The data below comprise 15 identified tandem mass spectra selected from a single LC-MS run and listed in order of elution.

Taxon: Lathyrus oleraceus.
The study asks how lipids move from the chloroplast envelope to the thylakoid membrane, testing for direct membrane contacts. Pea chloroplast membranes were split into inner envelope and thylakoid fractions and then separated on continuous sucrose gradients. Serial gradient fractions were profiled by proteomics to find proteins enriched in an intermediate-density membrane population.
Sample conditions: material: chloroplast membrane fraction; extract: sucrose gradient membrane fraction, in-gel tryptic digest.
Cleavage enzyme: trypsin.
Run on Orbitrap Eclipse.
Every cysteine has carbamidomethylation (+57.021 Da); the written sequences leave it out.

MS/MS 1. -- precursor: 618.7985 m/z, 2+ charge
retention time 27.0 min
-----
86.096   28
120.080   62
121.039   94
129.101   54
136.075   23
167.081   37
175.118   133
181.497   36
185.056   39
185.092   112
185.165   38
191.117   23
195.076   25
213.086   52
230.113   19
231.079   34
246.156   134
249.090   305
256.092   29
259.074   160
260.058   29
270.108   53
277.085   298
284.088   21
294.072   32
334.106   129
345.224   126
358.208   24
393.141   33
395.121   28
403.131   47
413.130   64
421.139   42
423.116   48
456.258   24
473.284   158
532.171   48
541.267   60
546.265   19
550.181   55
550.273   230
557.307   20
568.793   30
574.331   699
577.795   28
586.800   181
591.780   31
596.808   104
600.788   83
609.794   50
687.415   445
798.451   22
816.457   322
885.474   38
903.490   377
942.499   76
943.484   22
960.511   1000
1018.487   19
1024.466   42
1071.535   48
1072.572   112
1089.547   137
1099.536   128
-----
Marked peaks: 960.51 [y(9)] | 574.33 [y(5)] | 687.42 [y(6)] | 903.49 [y(8)] | 816.46 [y(7)] | 249.09 [a(2)] | 277.09 [b(2)] | 586.80 [parent-CH4SO^2] | 259.07 [b(2)-H2O] | 473.28 [y(4)] | 1089.55 [y(10)] | 246.16 [y(2)] | 175.12 [y(1)] | 334.11 [b(3)] | 345.22 [y(3)] | 942.50 [y(9)-H2O] | 550.18 [b(5)] | 270.11 [b(3)-CH4SO] | 213.09 [b(2)-CH4SO] | 609.79 [parent-H2O^2] | 532.17 [b(5)-H2O] | 1071.54 [y(10)-H2O] | 403.13 [b(4)-H2O] | 421.14 [b(4)] | 885.47 [y(8)-H2O] | 393.14 [a(4)] | 86.10 [Imm-L/I] | 456.26 [y(4)-NH3] | 943.48 [y(9)-NH3] | 798.45 [y(7)-H2O] | 557.31 [y(5)-NH3] | 230.11 [int. TQ]
Candidate peptides:
1) M[Oxidation]EGSEITQVAR (confidence 0.99)
Formula: C49H85N15O20S
From protein: NAD(P)-binding domain-containing protein (KIW84_041239, A0A9D4X7J3)
Taxon: Pisum sativum

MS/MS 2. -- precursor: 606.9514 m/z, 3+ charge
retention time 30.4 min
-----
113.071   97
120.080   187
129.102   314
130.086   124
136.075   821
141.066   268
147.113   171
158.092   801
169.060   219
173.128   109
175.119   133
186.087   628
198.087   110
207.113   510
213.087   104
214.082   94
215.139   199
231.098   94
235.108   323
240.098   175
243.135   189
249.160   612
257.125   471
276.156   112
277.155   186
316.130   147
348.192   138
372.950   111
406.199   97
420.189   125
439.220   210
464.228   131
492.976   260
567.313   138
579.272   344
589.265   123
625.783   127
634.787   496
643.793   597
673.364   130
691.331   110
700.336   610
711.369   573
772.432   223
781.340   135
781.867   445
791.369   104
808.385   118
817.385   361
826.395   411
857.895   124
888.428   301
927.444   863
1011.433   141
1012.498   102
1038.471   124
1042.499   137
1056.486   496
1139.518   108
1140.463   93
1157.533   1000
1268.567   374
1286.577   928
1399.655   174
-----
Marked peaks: 1157.53 [y(10)] | 1286.58 [y(11)] | 927.44 [y(8)] | 136.08 [Imm-Y] | 158.09 [a(2)] | 186.09 [b(2)] | 249.16 [int. YI-CO] | 700.34 [y(12)^2] | 643.79 [y(11)^2] | 711.37 [y(6)] | 207.11 [int. AY-CO] | 634.79 [y(11)-H2O^2] | 1056.49 [y(9)] | 257.13 [b(3)] | 781.87 [y(13)^2] | 826.40 [y(7)] | 1268.57 [y(11)-H2O] | 817.39 [y(14)^2] | 579.27 [y(10)^2] | 235.11 [int. AY] | 129.10 [y(1)-H2O] | 169.06 [b(2)-NH3] | 439.22 [y(3)] | 215.14 [int. IE-CO] | 243.14 [int. IE] | 277.16 [int. YI] | 240.10 [b(3)-NH3] | 1399.66 [y(12)] | 147.11 [y(1)] | 567.31 [y(4)] | 348.19 [int. AYI] | 464.23 [y(8)^2] | 420.19 [b(4)] | 1038.47 [y(9)-H2O] | 130.09 [y(1)-NH3] | 808.39 [y(7)-H2O] | 276.16 [y(2)] | 691.33 [y(12)-H2O^2] | 1139.52 [y(10)-H2O] | 213.09 [int. ET-H2O] | 406.20 [int. YIE] | 231.10 [int. ET]
Candidate peptides:
1) NAAYIETETDGSKYEK (confidence 0.99)
Formula: C78H119N19O31
From protein: Uncharacterized protein (KIW84_013911, A0A9D5BLN9)
Taxon: Pisum sativum

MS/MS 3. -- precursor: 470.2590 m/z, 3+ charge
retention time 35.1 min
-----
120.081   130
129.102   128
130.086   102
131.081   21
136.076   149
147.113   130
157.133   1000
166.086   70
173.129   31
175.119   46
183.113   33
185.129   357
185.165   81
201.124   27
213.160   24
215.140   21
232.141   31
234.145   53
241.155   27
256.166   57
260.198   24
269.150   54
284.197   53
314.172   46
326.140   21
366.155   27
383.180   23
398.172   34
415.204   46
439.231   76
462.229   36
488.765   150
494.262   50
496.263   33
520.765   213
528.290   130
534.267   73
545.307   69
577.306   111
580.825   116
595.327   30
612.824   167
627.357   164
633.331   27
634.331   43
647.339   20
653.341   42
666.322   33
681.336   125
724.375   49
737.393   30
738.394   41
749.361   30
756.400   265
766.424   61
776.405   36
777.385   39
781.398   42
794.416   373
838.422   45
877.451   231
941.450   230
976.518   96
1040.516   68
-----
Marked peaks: 157.13 [a(2)] | 794.42 [y(7)] | 185.13 [b(2)] | 877.45 [y(8)-CH4SO] | 941.45 [y(8)] | 520.77 [y(9)^2] | 612.82 [y(11)^2] | 488.77 [y(9)-CH4SO^2] | 136.08 [Imm-Y] | 147.11 [y(1)] | 129.10 [y(1)-H2O] | 580.83 [y(11)-CH4SO^2] | 577.31 [y(10)^2] | 130.09 [y(1)-NH3] | 976.52 [y(9)-CH4SO] | 185.17 [int. LV-CO] | 545.31 [y(10)-CH4SO^2] | 1040.52 [y(9)] | 256.17 [b(3)] | 284.20 [int. ALV] | 234.15 [y(2)] | 494.26 [y(4)] | 777.39 [y(7)-NH3] | 776.41 [y(7)-H2O] | 462.23 [y(8)-H2O^2] | 737.39 [y(6)] | 633.33 [y(5)-NH3] | 213.16 [int. LV]
Candidate peptides:
1) ALALVM[Oxidation]GSRPYSK (confidence 0.99)
Formula: C62H105N17O18S
From protein: peptidylprolyl isomerase (KIW84_070097, A0A9D4ZTX9)
Taxon: Pisum sativum

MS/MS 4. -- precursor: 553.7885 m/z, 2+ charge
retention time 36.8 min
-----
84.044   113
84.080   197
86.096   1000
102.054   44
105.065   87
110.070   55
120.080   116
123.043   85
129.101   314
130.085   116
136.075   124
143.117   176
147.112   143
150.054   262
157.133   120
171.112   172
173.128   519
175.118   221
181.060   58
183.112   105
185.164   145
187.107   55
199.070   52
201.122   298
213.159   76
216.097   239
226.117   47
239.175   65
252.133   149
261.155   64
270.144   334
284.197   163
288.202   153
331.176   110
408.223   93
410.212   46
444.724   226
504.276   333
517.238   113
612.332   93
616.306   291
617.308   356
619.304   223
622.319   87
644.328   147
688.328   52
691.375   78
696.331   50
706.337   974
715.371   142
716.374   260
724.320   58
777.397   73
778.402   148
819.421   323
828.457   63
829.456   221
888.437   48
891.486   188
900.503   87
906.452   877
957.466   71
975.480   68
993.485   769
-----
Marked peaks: 86.10 [Imm-L/I] | 706.34 [y(6)] | 906.45 [y(8)] | 993.49 [y(9)] | 173.13 [a(2)] | 270.14 [b(3)-H2O] | 504.28 [y(4)] | 819.42 [y(7)] | 201.12 [b(2)] | 444.72 [y(8)-H2O^2] | 619.30 [y(5)] | 175.12 [y(1)] | 288.20 [y(2)] | 84.04 [Imm-E-H2O] | 183.11 [b(2)-H2O] | 975.48 [y(9)-H2O] | 688.33 [y(6)-H2O] | 888.44 [y(8)-H2O] | 410.21 [y(7)^2] | 102.05 [Imm-E]
Candidate peptides:
1) ISSLSDSELR (confidence 0.99)
Formula: C45H79N13O19
From protein: Protein translocase subunit SecA (KIW84_064327, A0A9D4WC80)
Taxon: Pisum sativum

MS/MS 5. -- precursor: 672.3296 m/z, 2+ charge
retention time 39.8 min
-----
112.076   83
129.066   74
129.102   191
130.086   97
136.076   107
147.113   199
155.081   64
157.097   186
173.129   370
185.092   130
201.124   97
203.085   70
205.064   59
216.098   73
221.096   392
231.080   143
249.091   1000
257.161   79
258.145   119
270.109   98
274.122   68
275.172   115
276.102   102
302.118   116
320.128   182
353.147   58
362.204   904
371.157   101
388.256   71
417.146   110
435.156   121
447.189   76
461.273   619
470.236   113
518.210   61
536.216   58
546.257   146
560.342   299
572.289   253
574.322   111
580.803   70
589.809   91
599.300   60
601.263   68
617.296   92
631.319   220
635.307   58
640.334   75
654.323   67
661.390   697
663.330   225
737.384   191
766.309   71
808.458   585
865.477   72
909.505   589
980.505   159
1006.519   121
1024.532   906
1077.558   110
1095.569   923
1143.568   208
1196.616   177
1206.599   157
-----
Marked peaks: 249.09 [b(2)] | 1095.57 [y(10)] | 1024.53 [y(9)] | 362.20 [y(3)] | 661.39 [y(6)] | 461.27 [y(4)] | 909.51 [y(8)] | 808.46 [y(7)] | 221.10 [a(2)] | 173.13 [int. TV-CO] | 560.34 [y(5)] | 663.33 [parent-H2O^2] | 147.11 [y(1)] | 129.10 [y(1)-H2O] | 320.13 [b(3)] | 1196.62 [y(11)] | 231.08 [b(2)-H2O] | 185.09 [b(2)-CH4SO] | 435.16 [b(4)] | 1006.52 [y(9)-H2O] | 258.15 [y(2)-NH3] | 302.12 [b(3)-H2O] | 275.17 [y(2)] | 1077.56 [y(10)-H2O] | 417.15 [b(4)-H2O] | 371.16 [b(4)-CH4SO] | 201.12 [int. TV] | 130.09 [y(1)-NH3] | 589.81 [y(11)-H2O^2] | 257.16 [y(2)-H2O] | 640.33 [parent-CH4SO^2] | 216.10 [int. SQ] | 766.31 [b(7)-H2O]
Candidate peptides:
1) M[Oxidation]TADTFTVVSQK (confidence 0.99)
Formula: C57H94N14O21S
From protein: EF-hand domain-containing protein (KIW84_046221, A0A9D4XQE1)
Taxon: Pisum sativum

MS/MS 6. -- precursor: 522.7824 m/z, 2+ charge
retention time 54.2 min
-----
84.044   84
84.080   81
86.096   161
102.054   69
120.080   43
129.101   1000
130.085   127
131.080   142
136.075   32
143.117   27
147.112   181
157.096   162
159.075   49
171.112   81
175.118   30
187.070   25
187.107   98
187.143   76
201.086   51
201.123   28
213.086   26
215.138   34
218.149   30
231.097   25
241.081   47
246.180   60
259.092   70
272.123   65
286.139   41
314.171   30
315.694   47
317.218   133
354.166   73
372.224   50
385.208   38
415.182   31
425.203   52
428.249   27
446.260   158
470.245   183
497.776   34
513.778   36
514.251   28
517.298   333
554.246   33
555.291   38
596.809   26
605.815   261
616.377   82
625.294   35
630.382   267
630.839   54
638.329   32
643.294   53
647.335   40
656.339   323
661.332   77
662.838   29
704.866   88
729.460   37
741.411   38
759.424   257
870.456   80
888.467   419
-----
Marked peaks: 129.10 [a(2)] | 888.47 [y(8)] | 517.30 [y(5)] | 630.38 [y(6)] | 759.42 [y(7)] | 147.11 [y(1)] | 157.10 [b(2)] | 86.10 [Imm-L/I] | 446.26 [y(4)] | 317.22 [y(3)] | 130.09 [y(1)-NH3] | 84.04 [Imm-E-H2O] | 171.11 [int. AV] | 84.08 [Imm-K-NH3] | 870.46 [y(8)-H2O] | 259.09 [int. EE] | 102.05 [Imm-E] | 272.12 [int. AEA] | 246.18 [y(2)] | 201.09 [int. AE] | 315.69 [y(6)^2] | 241.08 [int. EE-H2O] | 286.14 [b(3)] | 741.41 [y(7)-H2O] | 385.21 [int. LAEA] | 513.78 [parent-H2O^2] | 415.18 [b(4)] | 314.17 [int. ELA] | 428.25 [y(4)-H2O] | 143.12 [int. AV-CO] | 231.10 [int. EE-CO]
Candidate peptides:
1) GVEELAEAVK (confidence 0.99)
Formula: C45H77N11O17

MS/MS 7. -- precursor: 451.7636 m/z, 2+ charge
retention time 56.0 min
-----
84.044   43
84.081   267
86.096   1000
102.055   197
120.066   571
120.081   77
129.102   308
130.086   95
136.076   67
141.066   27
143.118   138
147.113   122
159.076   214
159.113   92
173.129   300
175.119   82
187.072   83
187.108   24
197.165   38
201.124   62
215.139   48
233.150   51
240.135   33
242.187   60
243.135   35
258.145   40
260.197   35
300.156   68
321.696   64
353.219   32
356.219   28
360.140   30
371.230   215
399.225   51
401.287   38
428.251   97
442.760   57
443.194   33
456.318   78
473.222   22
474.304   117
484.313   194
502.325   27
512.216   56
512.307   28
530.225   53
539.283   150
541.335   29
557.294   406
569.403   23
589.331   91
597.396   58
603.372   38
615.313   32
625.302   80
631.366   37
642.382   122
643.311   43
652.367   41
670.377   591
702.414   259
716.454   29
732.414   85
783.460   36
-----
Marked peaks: 86.10 [Imm-L/I] | 670.38 [b(6)] | 120.07 [y(1)] | 557.29 [b(5)] | 84.08 [Imm-K-NH3] | 371.23 [int. LKE] | 159.08 [a(2)] | 102.06 [y(1)-H2O] | 484.31 [int. LKEI] | 539.28 [b(5)-H2O] | 642.38 [a(6)] | 428.25 [b(4)] | 187.07 [b(2)] | 300.16 [b(3)] | 242.19 [int. LK] | 442.76 [parent-H2O^2] | 233.15 [y(2)] | 215.14 [y(2)-H2O] | 84.04 [Imm-E-H2O] | 652.37 [b(6)-H2O] | 258.15 [int. KE] | 603.37 [y(5)] | 783.46 [b(7)] | 243.14 [int. EI] | 240.14 [int. KE-H2O] | 353.22 [int. LKE-H2O] | 716.45 [y(6)] | 356.22 [int. EII]
Candidate peptides:
1) DALKEIIT (confidence 0.99)
Formula: C40H71N9O14
From protein: Epimerase protein SDR39U1 chloroplastic (KIW84_074170, A0A9D4ZWI0)
Taxon: Pisum sativum

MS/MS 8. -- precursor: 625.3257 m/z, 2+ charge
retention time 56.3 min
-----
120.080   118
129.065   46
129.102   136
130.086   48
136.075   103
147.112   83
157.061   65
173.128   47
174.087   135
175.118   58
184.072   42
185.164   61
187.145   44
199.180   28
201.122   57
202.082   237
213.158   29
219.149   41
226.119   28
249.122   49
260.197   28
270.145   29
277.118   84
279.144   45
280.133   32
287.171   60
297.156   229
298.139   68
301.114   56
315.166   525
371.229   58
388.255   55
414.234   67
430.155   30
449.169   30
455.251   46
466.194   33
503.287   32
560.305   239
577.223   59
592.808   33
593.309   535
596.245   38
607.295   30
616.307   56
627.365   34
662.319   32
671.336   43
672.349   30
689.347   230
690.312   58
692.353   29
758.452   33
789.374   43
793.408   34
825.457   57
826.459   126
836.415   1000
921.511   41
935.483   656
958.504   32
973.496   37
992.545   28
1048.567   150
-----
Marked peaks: 836.42 [y(7)] | 935.48 [y(8)] | 315.17 [b(3)] | 560.31 [y(5)] | 202.08 [b(2)] | 689.35 [y(6)] | 297.16 [b(3)-H2O] | 1048.57 [y(9)] | 129.10 [y(1)-H2O] | 174.09 [a(2)] | 120.08 [Imm-F] | 277.12 [int. FE] | 147.11 [y(1)] | 298.14 [b(3)-NH3] | 414.23 [b(4)] | 185.16 [int. LV-CO] | 287.17 [a(3)] | 371.23 [y(3)-NH3] | 201.12 [int. SL] | 301.11 [int. GDQ] | 388.26 [y(3)] | 249.12 [int. FE-CO] | 130.09 [y(1)-NH3] | 173.13 [int. SL-CO] | 671.34 [y(6)-H2O] | 184.07 [b(2)-H2O] | 503.29 [y(4)] | 449.17 [int. FEGD] | 430.16 [int. EGDQ] | 213.16 [int. LV] | 260.20 [y(2)]
Candidate peptides:
1) NSLVFEGDQIK (confidence 0.99)
Formula: C55H88N14O19
From protein: Uncharacterized protein (KIW84_033081, A0A9D4XV02)
Taxon: Pisum sativum

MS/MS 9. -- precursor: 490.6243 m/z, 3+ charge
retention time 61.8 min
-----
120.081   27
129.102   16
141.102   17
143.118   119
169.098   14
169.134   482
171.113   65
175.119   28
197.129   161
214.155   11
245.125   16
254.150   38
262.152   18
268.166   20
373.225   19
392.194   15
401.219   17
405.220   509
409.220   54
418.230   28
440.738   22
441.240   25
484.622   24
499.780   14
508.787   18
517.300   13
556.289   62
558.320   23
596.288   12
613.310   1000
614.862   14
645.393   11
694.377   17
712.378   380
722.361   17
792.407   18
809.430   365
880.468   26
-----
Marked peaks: 418.23 [y(4)] | 484.62 [parent-H2O^3] | 558.32 [y(10)^2] | 508.79 [y(9)^2] | 694.38 [b(6)-H2O] | 129.10 [y(1)-H2O] | 614.86 [y(11)^2] | 499.78 [y(9)-H2O^2] | 517.30 [y(5)] | 645.39 [y(6)] | 214.16 [a(2)]
Candidate peptides:
1) QILVEELKVPSSK (confidence 0.90)
Formula: C66H116N16O21
From protein: Uncharacterized protein (KIW84_025146, A0A9D4YID1)
Taxon: Pisum sativum
Likely interfering peptide: VAPVGFFSR [z=2] - 171.11 [b(2)] | 175.12 [y(1)] | 262.15 [y(2)] | 268.17 [b(3)] | 409.22 [y(3)] | 556.29 [y(4)] | 613.31 [y(5)] | 712.38 [y(6)] | 809.43 [y(7)] | 880.47 [y(8)]

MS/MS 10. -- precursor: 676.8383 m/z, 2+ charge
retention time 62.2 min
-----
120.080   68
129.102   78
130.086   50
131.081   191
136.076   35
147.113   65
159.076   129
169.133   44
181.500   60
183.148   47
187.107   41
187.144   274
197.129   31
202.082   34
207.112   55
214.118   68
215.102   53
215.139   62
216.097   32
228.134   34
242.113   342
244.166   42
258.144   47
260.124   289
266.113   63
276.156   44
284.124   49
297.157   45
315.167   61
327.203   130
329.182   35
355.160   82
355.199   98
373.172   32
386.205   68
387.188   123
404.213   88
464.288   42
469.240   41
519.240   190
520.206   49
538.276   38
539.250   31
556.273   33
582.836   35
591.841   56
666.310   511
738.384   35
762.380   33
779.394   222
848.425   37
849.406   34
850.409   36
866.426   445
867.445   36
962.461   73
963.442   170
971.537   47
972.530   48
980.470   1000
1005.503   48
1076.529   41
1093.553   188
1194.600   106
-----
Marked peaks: 980.47 [y(8)] | 666.31 [y(5)] | 866.43 [y(7)] | 242.11 [b(3)-H2O] | 260.12 [b(3)] | 187.14 [int. TI-CO] | 779.39 [y(6)] | 131.08 [a(2)] | 519.24 [y(4)] | 1093.55 [y(9)] | 963.44 [y(8)-NH3] | 159.08 [b(2)] | 387.19 [y(3)-NH3] | 1194.60 [y(10)] | 355.20 [b(4)-H2O] | 404.21 [y(3)] | 129.10 [y(1)-H2O] | 962.46 [y(8)-H2O] | 386.21 [y(3)-H2O] | 120.08 [Imm-F] | 147.11 [y(1)] | 215.14 [int. TI] | 315.17 [int. INS] | 130.09 [y(1)-NH3] | 520.21 [int. FDQE] | 258.14 [y(2)-H2O] | 297.16 [int. INS-H2O] | 276.16 [y(2)] | 1076.53 [y(9)-NH3] | 469.24 [b(5)-H2O] | 538.28 [y(9)-H2O^2] | 850.41 [y(7)-NH3 M+1] | 329.18 [int. TIN] | 228.13 [int. IN] | 202.08 [int. NS] | 849.41 [y(7)-NH3] | 556.27 [b(6)-H2O] | 197.13 [int. TI-H2O]
Candidate peptides:
1) SATINSIFDQEK (confidence 0.99)
Formula: C58H93N15O22
From protein: AIG1-type G domain-containing protein (KIW84_041240, A0A9D4X7P5)
Taxon: Pisum sativum

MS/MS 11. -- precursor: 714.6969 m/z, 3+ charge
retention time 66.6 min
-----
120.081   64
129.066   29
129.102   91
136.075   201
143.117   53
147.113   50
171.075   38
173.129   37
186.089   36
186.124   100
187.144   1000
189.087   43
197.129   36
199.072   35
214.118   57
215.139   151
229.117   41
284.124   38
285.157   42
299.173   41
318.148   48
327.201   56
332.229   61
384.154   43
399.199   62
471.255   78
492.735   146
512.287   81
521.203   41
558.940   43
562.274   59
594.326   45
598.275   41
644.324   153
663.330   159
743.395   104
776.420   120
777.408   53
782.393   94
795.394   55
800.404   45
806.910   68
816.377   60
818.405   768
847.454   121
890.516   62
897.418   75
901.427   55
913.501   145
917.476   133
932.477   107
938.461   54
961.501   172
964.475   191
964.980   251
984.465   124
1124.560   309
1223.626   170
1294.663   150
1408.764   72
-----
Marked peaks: 187.14 [a(2)] | 1124.56 [y(10)] | 964.98 [y(18)^2 M+1] | 136.08 [Imm-Y] | 964.48 [y(18)^2] | 961.50 [y(9)] | 1223.63 [y(11)] | 663.33 [y(6)] | 215.14 [b(2)] | 1294.66 [y(12)] | 847.45 [y(8)] | 776.42 [y(7)] | 932.48 [y(18)-CH4SO^2] | 186.12 [int. GK] | 129.10 [y(1)-H2O] | 332.23 [y(3)] | 147.11 [y(1)] | 318.15 [int. GM[Oxidation]L] | 189.09 [int. ST] | 299.17 [int. NAL] | 171.08 [int. ST-H2O] | 197.13 [b(2)-H2O] | 186.09 [int. QG]
Candidate peptides:
1) TISTQGM[Oxidation]LAVYNALSEDGKK (confidence 0.99)
Formula: C91H152N24O33S

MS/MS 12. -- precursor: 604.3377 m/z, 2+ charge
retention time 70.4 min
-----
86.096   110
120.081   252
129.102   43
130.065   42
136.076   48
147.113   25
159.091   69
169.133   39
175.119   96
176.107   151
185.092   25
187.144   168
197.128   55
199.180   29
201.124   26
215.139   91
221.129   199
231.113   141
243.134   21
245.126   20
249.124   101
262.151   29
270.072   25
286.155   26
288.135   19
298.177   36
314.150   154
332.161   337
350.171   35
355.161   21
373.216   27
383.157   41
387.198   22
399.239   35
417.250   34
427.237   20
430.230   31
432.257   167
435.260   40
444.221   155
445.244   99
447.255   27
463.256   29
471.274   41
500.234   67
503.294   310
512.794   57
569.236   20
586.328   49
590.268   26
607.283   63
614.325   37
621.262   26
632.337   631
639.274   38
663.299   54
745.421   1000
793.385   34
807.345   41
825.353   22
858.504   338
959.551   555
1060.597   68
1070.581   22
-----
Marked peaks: 745.42 [y(7)] | 632.34 [y(6)] | 959.55 [y(9)] | 858.50 [y(8)] | 332.16 [b(3)-H2O] | 503.29 [y(5)] | 120.08 [Imm-F] | 221.13 [a(2)] | 187.14 [int. TI-CO] | 432.26 [y(4)] | 231.11 [b(2)-H2O] | 86.10 [Imm-L/I] | 249.12 [b(2)] | 445.24 [b(4)-H2O] | 175.12 [y(1)] | 215.14 [int. TI] | 1060.60 [y(10)] | 197.13 [int. TI-H2O] | 471.27 [y(9)-H2O^2] | 435.26 [a(4)] | 614.33 [y(6)-H2O] | 350.17 [b(3)] | 262.15 [y(2)] | 463.26 [b(4)] | 373.22 [y(7)^2] | 201.12 [int. LS] | 243.13 [int. IE] | 245.13 [y(2)-NH3]
Candidate peptides:
1) FTTIIEAGLSR (confidence 0.99)
Formula: C54H90N14O17
From protein: Transmembrane protein (KIW84_056748, A0A9D4WZ66)
Taxon: Pisum sativum

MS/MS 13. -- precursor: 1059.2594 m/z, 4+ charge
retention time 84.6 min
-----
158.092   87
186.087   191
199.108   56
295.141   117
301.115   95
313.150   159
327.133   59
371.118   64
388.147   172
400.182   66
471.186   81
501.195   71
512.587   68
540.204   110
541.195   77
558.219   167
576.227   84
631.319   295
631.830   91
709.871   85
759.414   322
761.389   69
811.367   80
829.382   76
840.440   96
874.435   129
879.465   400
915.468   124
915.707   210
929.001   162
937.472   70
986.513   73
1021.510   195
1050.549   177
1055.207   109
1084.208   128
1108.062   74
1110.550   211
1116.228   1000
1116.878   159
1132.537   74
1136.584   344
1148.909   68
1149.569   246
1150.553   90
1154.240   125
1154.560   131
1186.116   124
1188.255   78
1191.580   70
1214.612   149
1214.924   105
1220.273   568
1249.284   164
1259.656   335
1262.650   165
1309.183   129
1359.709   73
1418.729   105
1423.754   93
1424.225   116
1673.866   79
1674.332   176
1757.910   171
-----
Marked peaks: 1116.23 [y(31)^3] | 1220.27 [y(34)^3] | 879.47 [y(16)^2] | 1136.58 [y(21)^2] | 1259.66 [y(23)^2] | 759.41 [y(7)] | 631.32 [y(6)] | 1149.57 [y(10)] | 1021.51 [y(9)] | 186.09 [b(2)] | 1050.55 [y(19)^2] | 388.15 [b(4)] | 1757.91 [y(16)] | 558.22 [b(6)-H2O] | 1262.65 [y(11)] | 1249.28 [y(35)^3] | 929.00 [y(17)^2] | 313.15 [int. PTN] | 874.44 [y(8)] | 1309.18 [y(24)^2] | 1154.24 [y(32)^3] | 1186.12 [y(22)^2] | 295.14 [int. PTN-H2O] | 1418.73 [y(13)] | 301.12 [b(3)] | 1423.75 [y(26)^2] | 631.83 [y(11)^2] | 158.09 [a(2)] | 709.87 [y(13)^2] | 576.23 [b(6)] | 471.19 [b(5)-H2O] | 1108.06 [y(20)^2] | 1132.54 [y(10)-NH3] | 986.51 [y(18)^2] | 1359.71 [y(25)^2] | 501.20 [int. PSSND] | 400.18 [int. SPTN] | 371.12 [b(4)-NH3] | 199.11 [int. PT]
Candidate peptides:
1) NADSTSPTNPSSNDQTVFVGDKDVPLEGVIQFDKPNSSAR (confidence 0.99)
Formula: C179H281N51O68
From protein: Transmembrane protein (KIW84_060497, A0A9D4W0B2)
Taxon: Pisum sativum

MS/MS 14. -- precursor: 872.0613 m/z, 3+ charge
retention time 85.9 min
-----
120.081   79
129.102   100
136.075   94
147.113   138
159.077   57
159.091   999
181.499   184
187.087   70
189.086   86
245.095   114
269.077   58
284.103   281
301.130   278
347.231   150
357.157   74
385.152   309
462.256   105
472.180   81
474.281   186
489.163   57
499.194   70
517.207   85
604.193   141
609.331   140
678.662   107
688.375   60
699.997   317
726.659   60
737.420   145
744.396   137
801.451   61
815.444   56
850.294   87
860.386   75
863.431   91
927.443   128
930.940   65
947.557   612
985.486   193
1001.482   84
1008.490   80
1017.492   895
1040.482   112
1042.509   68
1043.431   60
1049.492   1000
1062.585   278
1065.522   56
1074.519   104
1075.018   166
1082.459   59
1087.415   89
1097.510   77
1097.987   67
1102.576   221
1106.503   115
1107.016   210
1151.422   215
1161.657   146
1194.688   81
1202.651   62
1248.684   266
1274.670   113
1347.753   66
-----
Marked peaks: 1049.49 [y(18)^2] | 159.09 [Imm-W] | 1017.49 [y(18)-CH4SO^2] | 947.56 [y(8)] | 385.15 [b(3)-H2O] | 301.13 [int. WN] | 1062.59 [y(9)] | 1248.68 [y(11)] | 474.28 [y(8)^2] | 1075.02 [y(19)-CH4SO^2 M+1] | 347.23 [y(3)] | 1161.66 [y(10)] | 737.42 [y(6)] | 604.19 [int. PM[Oxidation]DED] | 609.33 [y(5)] | 147.11 [y(1)] | 927.44 [y(16)^2] | 1106.50 [y(19)^2] | 245.10 [int. PM[Oxidation]] | 1040.48 [y(18)-H2O^2] | 462.26 [y(4)] | 1074.52 [y(19)-CH4SO^2] | 129.10 [y(1)-H2O] | 189.09 [a(2)] | 517.21 [b(4)] | 120.08 [Imm-F] | 1097.51 [y(19)-H2O^2] | 499.19 [b(4)-H2O] | 1347.75 [y(12)] | 489.16 [int. PM[Oxidation]DE]
Candidate peptides:
1) DTWNPM[Oxidation]DEDM[Oxidation]VSVDPIKFDSIK (confidence 0.99)
Formula: C113H172N26O41S2
From protein: Acetyl-coenzyme A carboxylase carboxyl transferase subunit beta, chloroplastic (accD, P18823)
Taxon: Pisum sativum

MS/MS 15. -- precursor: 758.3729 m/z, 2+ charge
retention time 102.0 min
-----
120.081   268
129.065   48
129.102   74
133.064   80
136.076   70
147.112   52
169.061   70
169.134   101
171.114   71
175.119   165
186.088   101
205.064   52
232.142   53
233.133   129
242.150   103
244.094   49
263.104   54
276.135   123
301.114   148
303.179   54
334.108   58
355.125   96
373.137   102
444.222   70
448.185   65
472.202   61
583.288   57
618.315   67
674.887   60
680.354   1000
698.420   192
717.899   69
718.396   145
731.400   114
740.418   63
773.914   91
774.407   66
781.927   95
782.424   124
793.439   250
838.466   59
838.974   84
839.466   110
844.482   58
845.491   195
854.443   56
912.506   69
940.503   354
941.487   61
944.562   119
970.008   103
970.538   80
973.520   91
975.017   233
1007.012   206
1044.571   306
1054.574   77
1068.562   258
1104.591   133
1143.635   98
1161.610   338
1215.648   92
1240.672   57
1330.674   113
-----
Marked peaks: 680.35 [y(6)] | 940.50 [y(8)] | 120.08 [Imm-F] | 1068.56 [y(9)] | 793.44 [y(7)] | 175.12 [y(1)] | 301.11 [b(3)] | 1330.67 [y(11)] | 186.09 [b(2)] | 1215.65 [y(10)] | 169.06 [b(2)-NH3] | 448.19 [b(4)] | 583.29 [y(5)] | 232.14 [y(2)]
Candidate peptides:
1) GQDFQFIPFGFGR (confidence 0.99)
Formula: C73H98N18O18
From protein: Cytochrome P450 71A1 (KIW84_041931, A0A9D4XEB0)
Taxon: Pisum sativum